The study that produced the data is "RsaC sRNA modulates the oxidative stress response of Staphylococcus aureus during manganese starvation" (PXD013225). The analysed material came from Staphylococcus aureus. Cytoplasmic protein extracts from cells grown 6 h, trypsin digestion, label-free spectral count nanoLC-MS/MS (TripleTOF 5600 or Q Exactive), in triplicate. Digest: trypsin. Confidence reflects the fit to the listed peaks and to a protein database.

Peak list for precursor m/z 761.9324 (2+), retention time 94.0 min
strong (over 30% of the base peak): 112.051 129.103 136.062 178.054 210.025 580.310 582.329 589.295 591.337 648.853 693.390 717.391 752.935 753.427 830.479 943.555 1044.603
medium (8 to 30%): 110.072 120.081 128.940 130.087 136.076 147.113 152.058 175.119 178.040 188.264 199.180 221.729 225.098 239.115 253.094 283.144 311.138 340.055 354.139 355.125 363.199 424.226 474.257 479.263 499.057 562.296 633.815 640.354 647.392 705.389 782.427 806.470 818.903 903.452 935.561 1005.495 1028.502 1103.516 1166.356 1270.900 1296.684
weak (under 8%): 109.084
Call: LIDHTLLKPESTR
ID confidence: very high, 99%
PTMs: none
Molecular formula: C67H115N19O21
Mass error: -0.8 ppm
Intensity explained: 61%
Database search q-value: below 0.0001
Protein: Deoxyribose-phosphate aldolase 2 (deoC2, P61084)
Protein positions: 6-18
Marked peaks:
- y5, 589.295
- y10++, 591.337
- y9, 1044.603
- y8, 943.555
- y6, 717.391
- y7, 830.479
- precursor-H2O++, 752.935
- y11++, 648.853
- precursor-NH3++, 753.427
- b5, 580.310
- b6, 693.390
- y10-H2O++, 582.329
- b7, 806.470
- b5-H2O, 562.296
- y1, 175.119
- int DH, 253.094
- y3, 363.199
- a2, 199.180
- b4, 479.263
- immonium H, 110.072
- int DHT, 354.139
- y11, 1296.684
- y12++, 705.389
- int HT, 239.115
- int DH-CO, 225.098